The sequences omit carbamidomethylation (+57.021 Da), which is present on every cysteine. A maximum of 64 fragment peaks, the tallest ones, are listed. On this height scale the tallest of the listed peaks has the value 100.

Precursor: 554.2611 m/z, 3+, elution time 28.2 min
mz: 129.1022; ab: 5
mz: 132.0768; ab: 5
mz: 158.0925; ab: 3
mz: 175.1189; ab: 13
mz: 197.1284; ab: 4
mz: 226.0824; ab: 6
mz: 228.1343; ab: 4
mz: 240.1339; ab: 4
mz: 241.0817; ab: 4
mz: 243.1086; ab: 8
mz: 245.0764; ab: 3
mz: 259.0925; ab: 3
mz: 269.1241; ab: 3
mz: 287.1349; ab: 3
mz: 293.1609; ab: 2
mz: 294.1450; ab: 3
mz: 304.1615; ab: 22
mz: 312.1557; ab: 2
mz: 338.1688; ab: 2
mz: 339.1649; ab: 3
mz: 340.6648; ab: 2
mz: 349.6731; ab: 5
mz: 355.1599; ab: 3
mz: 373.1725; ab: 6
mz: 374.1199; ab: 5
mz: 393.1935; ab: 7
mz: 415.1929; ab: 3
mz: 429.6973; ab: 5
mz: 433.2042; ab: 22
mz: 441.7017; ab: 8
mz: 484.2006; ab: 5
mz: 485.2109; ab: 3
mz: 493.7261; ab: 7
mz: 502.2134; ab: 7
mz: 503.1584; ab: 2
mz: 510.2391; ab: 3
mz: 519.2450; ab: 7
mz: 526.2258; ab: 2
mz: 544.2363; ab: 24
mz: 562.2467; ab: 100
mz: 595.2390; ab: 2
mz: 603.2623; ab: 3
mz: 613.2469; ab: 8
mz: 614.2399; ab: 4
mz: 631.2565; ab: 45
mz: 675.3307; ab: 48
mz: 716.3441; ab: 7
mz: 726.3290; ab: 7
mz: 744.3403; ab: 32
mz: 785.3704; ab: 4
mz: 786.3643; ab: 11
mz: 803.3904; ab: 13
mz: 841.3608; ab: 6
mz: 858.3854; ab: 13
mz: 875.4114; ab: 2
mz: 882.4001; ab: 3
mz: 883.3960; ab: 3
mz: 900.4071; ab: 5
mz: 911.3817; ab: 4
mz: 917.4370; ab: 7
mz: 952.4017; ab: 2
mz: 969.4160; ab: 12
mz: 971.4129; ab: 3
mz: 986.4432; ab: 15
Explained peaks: y1 +R (175.1189); y2 +E (304.1615); y3 +E (433.2042); y4 +E (562.2467); y5 +I (675.3307); y5++ (338.1688); y6 +Q (803.3904); y7 +N (917.4370); b3 +KQ(+0.98)D (373.1725); b4 +E (502.2134); b5 +E (631.2565); b6 +I (744.3403); b7 +N (858.3854); b7++ (429.6973); b8 +Q (986.4432); b8++ (493.7261); y1-NH3 (158.0925); y2-NH3 (287.1349); y3-H2O (415.1929); y4-H2O (544.2363); y6-NH3 (786.3643); y6-H2O++ (393.1935); y7-NH3 (900.4071); b2-H2O (240.1339); b3-H2O (355.1599); b4-H2O (484.2006); b5-H2O (613.2469); b6-H2O (726.3290); b7-NH3 (841.3608); b8-NH3 (969.4160); b8-NH3++ (485.2109); a5 (603.2623); a6 (716.3441); int. IN (228.1343); int. EE-H2O (241.0817); int. NQ (243.1086); int. Q(+0.98)D (245.0764); int. EE (259.0925); int. Q(+0.98)DE (374.1199); int. Q(+0.98)DEE (503.1584)
Match: KQ(+0.98)DEEINQIEEER
Estimated probability: 99%
Molecular formula: C67H109N19O30
Mass error: +1.6 ppm
Bonds covered: 10 of 12
From protein: SH2 domain-containing protein 4A (SH2D4A, Q9H788)
Protein positions: 206-218
Organism: Homo sapiens
Neutral mass: 1659.761 Da
Order not fixed by the main ion series: K1-D3

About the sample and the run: Sample: Homo sapiens. Digest: trypsin. The spectra were recorded with HCD fragmentation.